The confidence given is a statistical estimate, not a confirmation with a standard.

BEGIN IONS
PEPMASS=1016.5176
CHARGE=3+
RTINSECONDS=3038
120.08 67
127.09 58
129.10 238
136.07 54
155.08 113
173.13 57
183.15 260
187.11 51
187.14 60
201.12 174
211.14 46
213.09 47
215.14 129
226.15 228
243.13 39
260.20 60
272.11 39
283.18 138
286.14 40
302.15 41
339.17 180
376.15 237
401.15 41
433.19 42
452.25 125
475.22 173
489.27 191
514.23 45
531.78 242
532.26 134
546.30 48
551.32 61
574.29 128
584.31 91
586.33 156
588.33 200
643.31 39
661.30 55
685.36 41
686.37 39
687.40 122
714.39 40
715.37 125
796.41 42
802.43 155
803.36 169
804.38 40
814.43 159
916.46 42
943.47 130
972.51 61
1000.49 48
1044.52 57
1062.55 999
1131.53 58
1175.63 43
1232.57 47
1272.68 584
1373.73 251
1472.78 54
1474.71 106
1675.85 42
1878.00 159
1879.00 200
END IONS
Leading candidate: GPKPGFMVEGMTLETVTPIPYDVVNDLK
Confidence in the match: near certain
Modified residues: none | Molecular formula: C138H219N31O42S2 | Calculated monoisotopic mass: 3046.5395 Da | Mass error: -2.8 ppm | Explained intensity: 77% | Precursor neutral mass: 3046.531 Da | Residues the ladder does not order: G1-P2, P4-F6, M7-V8, L13-E14, T15-V16, P20-Y21, N25-D26, L27-K28
Marked peaks:
120.08: immonium F
127.09: a2
129.10: y1-H2O
136.07: immonium Y
155.08: b2
173.13: int TV-CO
183.15: int PI-CO
187.14: int TL-CO
201.12: int TV
211.14: int PI
215.14: int TL
226.15: int PK
243.13: int LE
260.20: y2
283.18: b3
286.14: int VEG
302.15: int PGF
376.15: int PYD
475.22: int MTLE
489.27: y4
531.78: y9^2
532.26: int PGFMV
574.29: int PYDVV
584.31: b6
588.33: y5
661.30: int PGFMVE
685.36: int PIPYDV
687.40: y6
796.41: b8-H2O
802.43: y7
814.43: b8
943.47: b9
1000.49: b10
1044.52: y9-H2O
1062.55: y9
1131.53: b11
1175.63: y10
1232.57: b12
1272.68: y11
1373.73: y12
1474.71: b14

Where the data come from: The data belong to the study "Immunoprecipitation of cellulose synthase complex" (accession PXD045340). Sample from Arabidopsis thaliana. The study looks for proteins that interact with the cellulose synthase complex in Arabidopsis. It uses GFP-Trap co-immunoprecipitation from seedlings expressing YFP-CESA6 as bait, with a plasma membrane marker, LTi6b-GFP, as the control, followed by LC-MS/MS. Recorded for this sample: material: seedlings; genotype: expressing LTi6b-GFP; treatment: control bait LTi6b-GFP; time: 10 days old; extract: GFP-Trap immunoprecipitation, on-bead trypsin digest. Cleaved with trypsin. Fragmentation: HCD; instrument: Q Exactive.